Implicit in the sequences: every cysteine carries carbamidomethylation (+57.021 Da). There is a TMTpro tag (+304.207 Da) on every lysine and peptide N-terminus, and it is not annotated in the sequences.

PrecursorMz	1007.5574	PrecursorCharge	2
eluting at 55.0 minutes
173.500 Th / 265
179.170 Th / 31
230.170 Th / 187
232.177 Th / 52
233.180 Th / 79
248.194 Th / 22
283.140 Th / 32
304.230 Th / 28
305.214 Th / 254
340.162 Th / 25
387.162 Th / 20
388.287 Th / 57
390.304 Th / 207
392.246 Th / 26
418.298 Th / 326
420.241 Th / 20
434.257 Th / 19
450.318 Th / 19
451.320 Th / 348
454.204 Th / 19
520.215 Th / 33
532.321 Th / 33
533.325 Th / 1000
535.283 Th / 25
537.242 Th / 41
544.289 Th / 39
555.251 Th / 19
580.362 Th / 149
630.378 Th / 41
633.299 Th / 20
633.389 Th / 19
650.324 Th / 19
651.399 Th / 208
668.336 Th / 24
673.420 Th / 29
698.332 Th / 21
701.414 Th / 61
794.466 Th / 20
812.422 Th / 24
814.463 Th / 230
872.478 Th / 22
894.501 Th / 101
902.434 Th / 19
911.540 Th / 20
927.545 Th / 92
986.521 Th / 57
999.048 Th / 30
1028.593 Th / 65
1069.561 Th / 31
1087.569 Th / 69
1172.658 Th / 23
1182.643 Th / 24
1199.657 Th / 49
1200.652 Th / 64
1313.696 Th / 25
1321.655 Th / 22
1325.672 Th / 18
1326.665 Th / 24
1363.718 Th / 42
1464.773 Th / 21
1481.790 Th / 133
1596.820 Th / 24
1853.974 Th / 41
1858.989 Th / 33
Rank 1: IDPANGNTIYAEK (99%)
Molecular formula: C77[13C]14H146N18[15N]4O28
Mass error: -1.3 ppm
Intensity explained: 73%
Backbone bonds with an ion: 12 of 12
Observed mass: 2013.100 Da
Order not shown by the fragments: none
Assigned peaks: b2 533.325; y1 451.320; b1 418.298; whole tag 305.214; y4 814.463; y3 651.399; a1 390.304; y2 580.362; y11 1481.790; y5 927.545; b8 1087.569; y6 1028.593; b9 1200.652; b4 701.414; b7 986.521; y8 1199.657; b10 1363.718; b3 630.378; int. PAN 283.140; b8-H2O 1069.561; p-NH3²⁺ 999.048; a4 673.420; int. PANG 340.162; y9 1313.696; b9-H2O 1182.643; y12 1596.820; a9 1172.658; b6 872.478; y11-NH3 1464.773; int. NGNT 387.162; int. PANGN 454.204; y3-H2O 633.389; int. PANGNT 555.251

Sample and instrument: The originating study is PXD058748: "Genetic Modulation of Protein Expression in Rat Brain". Sample source (organism): Rattus norvegicus. enzyme=trypsin. Precursors were fragmented using HCD; instrument: Orbitrap Fusion.